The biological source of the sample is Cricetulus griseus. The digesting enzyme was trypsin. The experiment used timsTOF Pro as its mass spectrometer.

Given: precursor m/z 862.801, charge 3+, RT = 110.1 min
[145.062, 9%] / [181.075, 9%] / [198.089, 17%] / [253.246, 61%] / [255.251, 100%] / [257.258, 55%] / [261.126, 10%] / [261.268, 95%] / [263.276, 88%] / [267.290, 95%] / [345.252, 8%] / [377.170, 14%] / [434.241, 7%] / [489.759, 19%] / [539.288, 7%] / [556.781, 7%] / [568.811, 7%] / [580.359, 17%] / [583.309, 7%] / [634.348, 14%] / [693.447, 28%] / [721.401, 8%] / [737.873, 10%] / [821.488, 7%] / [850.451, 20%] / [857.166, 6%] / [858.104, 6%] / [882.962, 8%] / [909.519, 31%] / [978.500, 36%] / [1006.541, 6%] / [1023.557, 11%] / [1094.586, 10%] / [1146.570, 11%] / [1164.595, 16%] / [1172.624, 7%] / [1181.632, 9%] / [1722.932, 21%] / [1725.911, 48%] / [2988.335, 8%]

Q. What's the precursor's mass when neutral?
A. The value is 2585.381 Da, the product of (m/z − 1.00728) and 3.

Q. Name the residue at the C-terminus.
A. That is lysine (K).

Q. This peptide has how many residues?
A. The peptide has 18 residues.

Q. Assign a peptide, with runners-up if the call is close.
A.
#1 (tmtpro)-SLESEQVSLQSANSELEK(tmtpro) 0.99

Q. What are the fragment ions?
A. y7-NH3++ 539.288, y2+ 580.359, y3+ 693.447, b4+ 721.401, b5+ 850.451, y5+ 909.519, b6+ 978.500, y6-NH3+ 1006.541, y6+ 1023.557, y7+ 1094.586, b8-H2O+ 1146.570, b8+ 1164.595, y8+ 1181.632

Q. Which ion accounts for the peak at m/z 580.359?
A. The peak at m/z 580.359 is y2+: the last 2 residues (EK), charge 1+.